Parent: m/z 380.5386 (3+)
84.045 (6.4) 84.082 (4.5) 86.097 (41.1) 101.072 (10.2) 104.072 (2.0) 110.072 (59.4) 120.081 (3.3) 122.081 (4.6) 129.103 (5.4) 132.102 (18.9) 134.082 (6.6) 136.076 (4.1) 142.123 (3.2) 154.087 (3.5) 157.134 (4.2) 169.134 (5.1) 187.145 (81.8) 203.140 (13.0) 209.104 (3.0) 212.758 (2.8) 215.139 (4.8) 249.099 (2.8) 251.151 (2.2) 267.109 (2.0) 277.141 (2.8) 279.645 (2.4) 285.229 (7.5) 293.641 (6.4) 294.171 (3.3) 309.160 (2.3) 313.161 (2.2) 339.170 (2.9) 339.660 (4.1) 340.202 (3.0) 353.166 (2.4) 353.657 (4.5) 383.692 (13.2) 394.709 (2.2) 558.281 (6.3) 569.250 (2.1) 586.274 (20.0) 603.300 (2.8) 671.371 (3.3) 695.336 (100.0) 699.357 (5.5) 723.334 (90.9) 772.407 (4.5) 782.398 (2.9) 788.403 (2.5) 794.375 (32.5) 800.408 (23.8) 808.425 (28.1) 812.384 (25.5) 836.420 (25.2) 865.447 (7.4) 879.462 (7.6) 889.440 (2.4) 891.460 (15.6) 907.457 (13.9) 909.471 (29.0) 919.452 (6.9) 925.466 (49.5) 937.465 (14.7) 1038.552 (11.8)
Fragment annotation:
132.102 y1 +L
203.140 y2 +A
340.202 y3 +H
788.403 y6 +RYE
394.709 y6 2+
925.466 y7 +H
309.160 y7 3+
1038.552 y8 +L
215.139 b2 +TL
671.371 b5 +HRY
800.408 b6 +E
937.465 b7 +H
907.457 y7-H2O
782.398 b6-H2O
919.452 b7-H2O
187.145 a2
772.407 a6
909.471 a7
209.104 internal-HA
249.099 internal-EH-H2O
251.151 internal-LH
267.109 internal-EH
294.171 internal-HR
586.274 internal-HRYE
84.045 imm(E-H2O)
86.097 imm(L/I)
110.072 imm(H)
136.076 imm(Y)
Shortlist: {"TLHRYEHAL": "99%"}
Error: +4.9 ppm; Bonds covered: 7 of 8; Protein: Dynactin subunit 1 (DCTN1, Q14203); Protein positions: 666-674; Precursor neutral mass: 1138.594 Da

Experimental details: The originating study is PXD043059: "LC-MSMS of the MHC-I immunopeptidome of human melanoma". The sample is from Homo sapiens. Recorded for this sample: extract: MHC class I immunoprecipitated peptides. The workflow contained no protease digestion step. Source instrument: orbitrap.